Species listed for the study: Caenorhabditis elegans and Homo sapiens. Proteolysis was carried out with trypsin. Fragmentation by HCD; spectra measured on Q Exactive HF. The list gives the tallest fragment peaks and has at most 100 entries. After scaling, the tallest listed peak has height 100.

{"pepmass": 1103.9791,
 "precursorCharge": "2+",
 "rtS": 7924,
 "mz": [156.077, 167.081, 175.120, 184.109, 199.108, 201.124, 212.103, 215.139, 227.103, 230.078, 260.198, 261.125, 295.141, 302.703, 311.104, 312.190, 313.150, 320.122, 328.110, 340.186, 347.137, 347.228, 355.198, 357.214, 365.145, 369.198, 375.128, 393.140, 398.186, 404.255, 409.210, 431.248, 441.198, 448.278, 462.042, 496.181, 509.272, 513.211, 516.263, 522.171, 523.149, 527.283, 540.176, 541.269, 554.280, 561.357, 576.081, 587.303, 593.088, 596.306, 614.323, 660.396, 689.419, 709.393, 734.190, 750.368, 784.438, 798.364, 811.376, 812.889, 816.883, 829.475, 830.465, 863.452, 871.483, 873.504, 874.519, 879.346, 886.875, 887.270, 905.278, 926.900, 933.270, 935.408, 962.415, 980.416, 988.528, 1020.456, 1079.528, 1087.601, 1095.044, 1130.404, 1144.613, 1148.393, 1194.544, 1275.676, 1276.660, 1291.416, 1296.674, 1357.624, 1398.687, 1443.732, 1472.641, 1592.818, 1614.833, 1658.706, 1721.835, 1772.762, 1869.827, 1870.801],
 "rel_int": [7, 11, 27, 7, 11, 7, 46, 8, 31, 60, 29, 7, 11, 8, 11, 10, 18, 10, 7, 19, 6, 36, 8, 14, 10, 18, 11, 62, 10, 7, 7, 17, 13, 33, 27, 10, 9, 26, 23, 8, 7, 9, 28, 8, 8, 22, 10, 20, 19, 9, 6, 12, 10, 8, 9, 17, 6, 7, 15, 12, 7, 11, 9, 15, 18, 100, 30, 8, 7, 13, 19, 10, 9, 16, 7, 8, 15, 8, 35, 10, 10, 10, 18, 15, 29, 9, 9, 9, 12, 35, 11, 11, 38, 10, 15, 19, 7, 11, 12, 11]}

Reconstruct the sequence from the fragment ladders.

Taking the precursor at m/z 1103.9791 with its charge of 2+, we get a neutral mass of 2205.944 Da.

Take water plus a proton (19.018) as the start and read the y series from the C-terminus:
y1 175.120: +156.102 = R
y3 369.198: +194.078 = perhaps G + H (order unknown)
y4 516.263: +147.065 = F
y5 587.303: +71.040 = A
y6 750.368: +163.065 = Y
y7 863.452: +113.084 = L/I
y9 1079.528: +216.076 = perhaps D + T, or E + S (order unknown)
y10 1194.544: +115.016 = D
y11 1357.624: +163.080 = Y
y12 1472.641: +115.017 = D
y13 1658.706: +186.065 = W
y14 1772.762: +114.056 = N
y15 1869.827: +97.065 = P
The gap from the last y ion to the whole peptide (MH+) is 337.12, which corresponds to a gap, left open

These singly charged ions give only part of the sequence: {337.12}PNWDYD{216.076}LYAF{194.078}R. L is written for L/I.

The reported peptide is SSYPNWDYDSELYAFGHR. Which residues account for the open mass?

337.12: SSY, 337.127 by calculation
216.076: SE, 216.075 by calculation
194.078: GH, 194.080 by calculation
Whole peptide: calculated 2205.939 Da, measured 2205.944.

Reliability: very high, 99%
Peak labels: 175.120 (y1), 320.122 (b3-H2O), 369.198 (y3), 513.211 (int. PNWD), 516.263 (y4), 587.303 (y5), 750.368 (y6), 863.452 (y7), 886.875 (y14++), 926.900 (y15-NH3++), 935.408 (y15++), 1079.528 (y9), 1194.544 (y10), 1357.624 (y11), 1472.641 (y12), 1658.706 (y13), 1772.762 (y14), 1869.827 (y15)